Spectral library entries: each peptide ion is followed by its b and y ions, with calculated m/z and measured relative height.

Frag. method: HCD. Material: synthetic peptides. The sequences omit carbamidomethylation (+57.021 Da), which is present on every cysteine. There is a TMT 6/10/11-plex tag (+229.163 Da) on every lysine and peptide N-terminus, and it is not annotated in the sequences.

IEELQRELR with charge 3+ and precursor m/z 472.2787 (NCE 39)
> 472.30 (100) (b_2)
> 601.34 (70) (b_3)
> 288.20 (50) (y_2)
> 175.12 (49) (y_1)
> 343.25 (30) (b_1)
> 573.35 (27) (y_4)
> 407.75 (19) (y_6++)
> 417.25 (17) (y_3)
> 499.80 (13) (b_6++)
> 714.42 (13) (b_4)
> 564.32 (12) (b_7++)
> 536.79 (9) (y_8++)
> 842.48 (6) (b_5)
> 943.53 (3) (y_7)
> 287.18 (2) (y_4++)
> 351.21 (2) (y_5++)
> 814.49 (2) (y_6)
> 701.41 (1) (y_5)
> 1072.57 (1) (y_8)

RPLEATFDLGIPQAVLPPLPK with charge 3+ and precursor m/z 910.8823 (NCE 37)
> 780.52 (100) (y_5)
> 473.33 (89) (y_2)
> 665.37 (53) (b_10++)
> 390.76 (38) (y_5++)
> 1442.82 (29) (b_11)
> 721.91 (28) (b_11++)
> 580.32 (27) (b_8++)
> 683.47 (26) (y_4)
> 1329.74 (17) (b_10)
> 834.47 (16) (b_13++)
> 1159.63 (16) (b_8)
> 869.99 (14) (b_14++)
> 586.41 (12) (y_3)
> 893.60 (9) (y_6)
> 636.86 (8) (b_9++)
> 376.28 (7) (y_1)
> 919.52 (6) (b_15++)
> 386.27 (4) (b_1)
> 725.45 (3) (b_4)
> 770.44 (3) (b_12++)
> 237.17 (2) (y_2++)
> 342.24 (2) (y_4++)
> 992.67 (2) (y_7)
> 1272.71 (2) (b_9)
> 1288.82 (2) (y_10)
> 522.81 (1) (b_7++)
> 596.41 (1) (b_3)
> 897.54 (1) (b_6)
> 1044.60 (1) (b_7)
> 1063.71 (1) (y_8)

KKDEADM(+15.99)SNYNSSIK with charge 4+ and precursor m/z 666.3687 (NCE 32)
> 376.28 (100) (y_1)
> 663.42 (79) (y_4)
> 576.39 (63) (y_3)
> 489.36 (58) (y_2)
> 667.35 (58) (b_11+++)
> 861.97 (58) (b_9++)
> 574.98 (53) (b_9+++)
> 629.34 (47) (b_10+++)
> 777.47 (47) (y_5)
> 458.94 (42) (b_6+++)
> 687.91 (26) (b_6++)
> 530.36 (21) (b_3++)
> 696.36 (21) (b_12+++)
> 943.50 (21) (b_10++)
> 761.43 (16) (b_7++)
> 804.95 (16) (b_8++)
> 1000.52 (16) (b_11++)
> 507.96 (11) (b_7+++)
> 536.97 (11) (b_8+++)
> 940.53 (11) (y_6)
> 245.18 (5) (y_2++)
> 353.91 (5) (b_3+++)
> 644.82 (5) (y_9++)

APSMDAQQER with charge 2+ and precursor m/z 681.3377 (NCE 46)
> 631.32 (100) (y_5)
> 731.36 (78) (b_5)
> 175.12 (54) (y_1)
> 301.21 (52) (b_1)
> 1061.47 (31) (y_9)
> 485.29 (26) (b_3)
> 802.40 (15) (b_6)
> 964.42 (13) (y_8)
> 616.33 (12) (b_4)
> 304.16 (9) (y_2)
> 432.22 (8) (y_3)
> 930.46 (8) (b_7)
> 746.34 (7) (y_6)
> 560.28 (6) (y_4)
> 877.38 (5) (y_7)
> 398.26 (3) (b_2)

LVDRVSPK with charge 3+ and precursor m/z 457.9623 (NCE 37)
> 473.33 (100) (y_2)
> 376.28 (54) (y_1)
> 408.27 (52) (y_5++)
> 557.35 (47) (b_3)
> 560.36 (37) (y_3)
> 357.23 (36) (b_4++)
> 237.17 (28) (y_2++)
> 442.32 (24) (b_2)
> 343.25 (23) (b_1)
> 659.43 (21) (y_4)
> 498.81 (18) (b_7++)
> 515.32 (17) (y_7++)
> 450.28 (8) (b_6++)
> 280.68 (6) (y_3++)
> 465.78 (5) (y_6++)
> 406.76 (4) (b_5++)
> 899.55 (2) (b_6)

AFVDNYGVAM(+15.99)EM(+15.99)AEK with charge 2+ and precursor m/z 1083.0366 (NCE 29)
> 662.37 (100) (b_4)
> 376.28 (41) (y_1)
> 1095.57 (37) (b_8)
> 939.48 (33) (b_6)
> 547.34 (31) (b_3)
> 1503.70 (28) (y_11)
> 776.41 (26) (b_5)
> 301.21 (24) (b_1)
> 448.28 (24) (b_2)
> 1070.51 (20) (y_7)
> 996.50 (19) (b_7)
> 1166.60 (17) (b_9)
> 1226.60 (17) (y_9)
> 1618.73 (13) (y_12)
> 505.32 (11) (y_2)
> 576.36 (11) (y_3)
> 723.39 (11) (y_4)
> 1389.66 (11) (y_10)
> 852.43 (9) (y_5)
> 999.47 (9) (y_6)
> 1313.64 (9) (b_10)
> 1789.80 (9) (b_14)
> 1442.68 (4) (b_11)

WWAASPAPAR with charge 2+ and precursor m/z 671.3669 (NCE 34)
> 416.25 (100) (b_1)
> 926.48 (100) (y_9)
> 175.12 (78) (y_1)
> 740.40 (61) (y_8)
> 831.44 (56) (b_5)
> 602.33 (47) (b_2)
> 999.52 (44) (b_7)
> 744.40 (43) (b_4)
> 673.37 (41) (b_3)
> 669.37 (37) (y_7)
> 511.30 (33) (y_5)
> 598.33 (24) (y_6)
> 343.21 (14) (y_3)
> 1167.61 (14) (b_9)

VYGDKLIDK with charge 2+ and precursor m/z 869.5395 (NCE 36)
> 376.28 (100) (y_1)
> 1362.80 (56) (b_8)
> 537.87 (52) (y_5++)
> 664.35 (39) (b_4)
> 681.91 (39) (b_8++)
> 329.24 (36) (b_1)
> 1074.73 (30) (y_5)
> 1409.84 (24) (y_8)
> 705.42 (22) (y_8++)
> 491.30 (20) (y_2)
> 1134.69 (18) (b_6)
> 1247.78 (18) (b_7)
> 492.30 (16) (b_2)
> 1246.78 (16) (y_7)
> 1021.61 (15) (b_5)
> 604.39 (13) (y_3)
> 717.47 (12) (y_4)
> 623.89 (6) (y_7++)
> 624.39 (6) (b_7++)
> 567.85 (5) (b_6++)
> 549.32 (4) (b_3)
> 511.31 (3) (b_5++)
> 595.38 (3) (y_6++)
> 1189.76 (3) (y_6)

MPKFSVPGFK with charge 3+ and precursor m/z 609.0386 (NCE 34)
> 677.42 (100) (y_4)
> 574.85 (93) (b_6++)
> 732.95 (62) (y_9++)
> 525.31 (58) (b_5++)
> 361.21 (34) (b_1)
> 339.21 (24) (y_4++)
> 580.37 (13) (y_3)
> 376.28 (12) (y_1)
> 481.80 (9) (b_4++)
> 776.49 (5) (y_5)
> 1148.69 (5) (b_6)
> 408.26 (4) (b_3++)
> 651.89 (4) (b_8++)
> 725.42 (3) (b_9++)
> 863.52 (3) (y_6)
> 1010.59 (2) (y_7)
> 1049.62 (2) (b_5)

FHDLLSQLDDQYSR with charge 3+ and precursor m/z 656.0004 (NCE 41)
> 315.17 (100) (b_3++)
> 629.32 (66) (b_3)
> 257.65 (30) (b_2++)
> 553.27 (26) (y_4)
> 371.71 (20) (b_4++)
> 668.30 (18) (y_5)
> 377.24 (16) (b_1)
> 742.41 (16) (b_4)
> 783.33 (16) (y_6)
> 514.30 (13) (b_2)
> 175.12 (11) (y_1)
> 896.41 (11) (y_7)
> 1111.50 (9) (y_9)
> 262.15 (5) (y_2)
> 425.21 (5) (y_3)
> 855.49 (4) (b_5)
> 1024.47 (3) (y_8)
> 428.25 (2) (b_5++)
> 471.77 (2) (b_6++)
> 1224.59 (2) (y_10)
> 942.52 (1) (b_6)

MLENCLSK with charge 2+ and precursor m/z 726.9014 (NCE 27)
> 361.21 (100) (b_1)
> 603.34 (73) (b_3)
> 850.47 (60) (y_5)
> 474.29 (56) (b_2)
> 463.31 (54) (y_2)
> 1092.59 (49) (y_7)
> 376.28 (44) (y_1)
> 736.42 (36) (y_4)
> 979.51 (36) (y_6)
> 717.38 (34) (b_4)
> 576.39 (26) (y_3)
> 990.49 (23) (b_6)
> 1077.53 (20) (b_7)
> 877.41 (18) (b_5)